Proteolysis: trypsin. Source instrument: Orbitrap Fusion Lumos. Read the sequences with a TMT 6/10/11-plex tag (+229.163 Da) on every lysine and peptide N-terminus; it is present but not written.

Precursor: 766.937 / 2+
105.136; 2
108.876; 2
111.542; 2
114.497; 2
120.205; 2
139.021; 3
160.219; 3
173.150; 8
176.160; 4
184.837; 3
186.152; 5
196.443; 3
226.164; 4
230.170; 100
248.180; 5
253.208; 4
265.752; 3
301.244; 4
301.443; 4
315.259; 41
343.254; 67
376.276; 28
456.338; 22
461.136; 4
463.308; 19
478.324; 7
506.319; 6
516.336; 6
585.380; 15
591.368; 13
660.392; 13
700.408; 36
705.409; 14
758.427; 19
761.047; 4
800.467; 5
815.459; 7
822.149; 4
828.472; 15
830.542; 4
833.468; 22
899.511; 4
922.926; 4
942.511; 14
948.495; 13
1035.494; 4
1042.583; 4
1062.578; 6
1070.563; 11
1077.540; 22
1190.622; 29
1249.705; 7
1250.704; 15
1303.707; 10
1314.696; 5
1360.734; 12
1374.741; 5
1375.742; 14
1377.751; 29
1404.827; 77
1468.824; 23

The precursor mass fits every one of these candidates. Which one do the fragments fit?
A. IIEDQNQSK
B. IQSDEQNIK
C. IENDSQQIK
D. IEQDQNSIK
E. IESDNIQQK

The answer is A. Counting the matched b and y ions gives 15 for A, 4 for B, 3 for C, 3 for D and 3 for E.

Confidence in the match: secure
Fragment assignments: y1 = 376.276, y2 = 463.308, y3 = 591.368, y4 = 705.409, y5 = 833.468, y6 = 948.495, y7 = 1077.540, y8 = 1190.622, b1 = 343.254, b2 = 456.338, b3 = 585.380, b4 = 700.408, b5 = 828.472, b6 = 942.511, b7 = 1070.563, y5-H2O = 815.459, a1 = 315.259, a5 = 800.467, parent-NH3++ = 758.427, cleaved tag = 230.170